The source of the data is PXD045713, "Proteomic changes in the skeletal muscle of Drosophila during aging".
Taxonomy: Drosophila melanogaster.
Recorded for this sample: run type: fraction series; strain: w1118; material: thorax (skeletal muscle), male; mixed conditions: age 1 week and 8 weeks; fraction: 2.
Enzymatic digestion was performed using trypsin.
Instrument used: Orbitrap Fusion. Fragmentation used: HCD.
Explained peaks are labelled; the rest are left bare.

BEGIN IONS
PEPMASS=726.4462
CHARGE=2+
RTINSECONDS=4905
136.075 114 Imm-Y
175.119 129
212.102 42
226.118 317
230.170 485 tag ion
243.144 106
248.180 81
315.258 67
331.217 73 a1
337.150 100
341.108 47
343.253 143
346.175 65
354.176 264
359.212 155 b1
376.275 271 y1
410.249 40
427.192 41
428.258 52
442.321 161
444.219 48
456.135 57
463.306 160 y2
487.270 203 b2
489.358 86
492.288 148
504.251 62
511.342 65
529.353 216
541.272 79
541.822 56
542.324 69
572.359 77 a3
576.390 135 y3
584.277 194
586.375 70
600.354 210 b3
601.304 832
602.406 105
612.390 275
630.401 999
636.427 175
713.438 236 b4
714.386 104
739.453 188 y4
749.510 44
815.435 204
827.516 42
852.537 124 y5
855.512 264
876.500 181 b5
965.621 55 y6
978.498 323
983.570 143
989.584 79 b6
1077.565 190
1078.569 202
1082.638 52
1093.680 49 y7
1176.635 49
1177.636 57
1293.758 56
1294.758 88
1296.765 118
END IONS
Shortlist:
1. [+229.1629]-EQLLYLSK[+229.1629] - 99%
Mods: a TMT 6/10/11-plex tag on the N-terminus and a TMT 6/10/11-plex tag on K8; Calculated mass: 1450.8801 Da; Error: -1.6 ppm; Bonds covered: 7 of 7; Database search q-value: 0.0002; From protein: Maternal effect protein staufen (stau, P25159); Observed mass: 1450.878 Da